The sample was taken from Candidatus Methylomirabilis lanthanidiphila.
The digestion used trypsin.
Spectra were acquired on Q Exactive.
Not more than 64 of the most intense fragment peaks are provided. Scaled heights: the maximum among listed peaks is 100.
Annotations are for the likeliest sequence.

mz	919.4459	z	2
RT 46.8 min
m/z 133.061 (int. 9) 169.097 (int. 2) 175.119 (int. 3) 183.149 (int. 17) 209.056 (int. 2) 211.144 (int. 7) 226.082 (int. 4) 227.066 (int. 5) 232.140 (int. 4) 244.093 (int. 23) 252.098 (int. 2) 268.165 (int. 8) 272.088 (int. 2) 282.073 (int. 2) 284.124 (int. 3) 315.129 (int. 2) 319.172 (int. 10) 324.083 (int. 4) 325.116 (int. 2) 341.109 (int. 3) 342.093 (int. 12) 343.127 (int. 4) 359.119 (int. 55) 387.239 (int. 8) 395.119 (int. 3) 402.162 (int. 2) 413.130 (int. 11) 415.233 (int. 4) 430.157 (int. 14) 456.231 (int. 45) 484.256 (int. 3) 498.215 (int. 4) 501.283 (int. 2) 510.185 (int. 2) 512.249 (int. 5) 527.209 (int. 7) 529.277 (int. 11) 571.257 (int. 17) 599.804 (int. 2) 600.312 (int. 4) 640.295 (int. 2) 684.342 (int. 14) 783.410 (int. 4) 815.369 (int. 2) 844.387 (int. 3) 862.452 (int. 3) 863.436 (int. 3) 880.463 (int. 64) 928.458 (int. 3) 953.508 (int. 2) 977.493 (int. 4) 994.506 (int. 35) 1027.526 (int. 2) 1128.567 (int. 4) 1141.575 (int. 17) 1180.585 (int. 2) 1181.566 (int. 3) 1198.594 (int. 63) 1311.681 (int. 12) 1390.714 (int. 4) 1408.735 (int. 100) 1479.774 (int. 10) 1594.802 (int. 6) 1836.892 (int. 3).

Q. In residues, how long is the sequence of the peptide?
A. The peptide is 17 residues long.

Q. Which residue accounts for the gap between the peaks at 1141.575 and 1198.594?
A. The gap amounts to 57.019; the matching residue is glycine (G) at residue mass 57.021.

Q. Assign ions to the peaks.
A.
175.119 → y_1 +R
232.140 → y_2 +G
319.172 → y_3 +S
456.231 → y_4 +H
571.257 → y_5 +D
684.342 → y_6 +L
783.410 → y_7 +V
880.463 → y_8 +P
994.506 → y_9 +N
1141.575 → y_10 +F
1198.594 → y_11 +G
599.804 → y_11^2
1311.681 → y_12 +I
1408.735 → y_13 +P
1479.774 → y_14 +A
1594.802 → y_15 +D
244.093 → b_2 +DQ
359.119 → b_3 +D
430.157 → b_4 +A
527.209 → b_5 +P
640.295 → b_6 +I
844.387 → b_8 +GF
862.452 → y_8-H2O
863.436 → y_8-NH3
1180.585 → y_11-H2O
1181.566 → y_11-NH3
1390.714 → y_13-H2O
226.082 → b_2-H2O
227.066 → b_2-NH3
341.109 → b_3-H2O
342.093 → b_3-NH3
413.130 → b_4-NH3
510.185 → b_5-NH3
402.162 → a_4
169.097 → internal AP
183.149 → internal PI-CO
211.144 → internal PI
268.165 → internal PIG
284.124 → internal DAP
315.129 → internal QDA
415.233 → internal PIGF
529.277 → internal PIGFN

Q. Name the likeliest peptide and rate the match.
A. DQDAPIGFNPVLDHSGR (99%)

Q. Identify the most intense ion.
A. m/z 1408.735: y_13, the last 13 residues (PIGFNPVLDHSGR), charge 1+.

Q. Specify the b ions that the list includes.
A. b2, b3, b4, b5, b6 and b8.